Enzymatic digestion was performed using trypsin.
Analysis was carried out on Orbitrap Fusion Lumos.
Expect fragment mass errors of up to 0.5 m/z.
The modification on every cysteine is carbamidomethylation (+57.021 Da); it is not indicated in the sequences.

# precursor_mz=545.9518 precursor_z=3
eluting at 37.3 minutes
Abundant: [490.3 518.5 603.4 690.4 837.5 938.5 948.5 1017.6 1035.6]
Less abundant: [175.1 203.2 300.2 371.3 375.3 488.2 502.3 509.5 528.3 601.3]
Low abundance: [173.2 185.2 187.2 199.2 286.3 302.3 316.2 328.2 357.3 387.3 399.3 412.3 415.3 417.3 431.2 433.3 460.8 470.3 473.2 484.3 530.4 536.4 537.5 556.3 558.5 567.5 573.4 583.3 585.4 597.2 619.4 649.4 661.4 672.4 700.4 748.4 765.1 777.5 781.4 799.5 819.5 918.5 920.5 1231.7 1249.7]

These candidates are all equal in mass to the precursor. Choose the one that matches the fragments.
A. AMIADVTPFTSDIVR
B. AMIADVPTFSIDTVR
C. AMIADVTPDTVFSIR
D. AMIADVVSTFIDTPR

Option B, AMIADVPTFSIDTVR.

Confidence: 0.99
Fragment assignments: y1 at 175.1, b2-H2O at 185.2, b2 at 203.2, y5 2+ at 302.3, b3 at 316.2, y3-H2O at 357.3, y3 at 375.3, b4 at 387.3, y8-H2O 2+ at 460.8, b5-H2O at 484.3, y4 at 490.3, b5 at 502.3, y9-H2O 2+ at 509.5, y9 2+ at 518.5, b6-H2O at 583.3, y5-H2O at 585.4, b6 at 601.3, y5 at 603.4, y6-H2O at 672.4, y6 at 690.4, b8-H2O at 781.4, b8 at 799.5, y7-H2O at 819.5, y7 at 837.5, y8-H2O at 920.5, y8 at 938.5, y9 at 1035.6, y11-H2O at 1231.7, y11 at 1249.7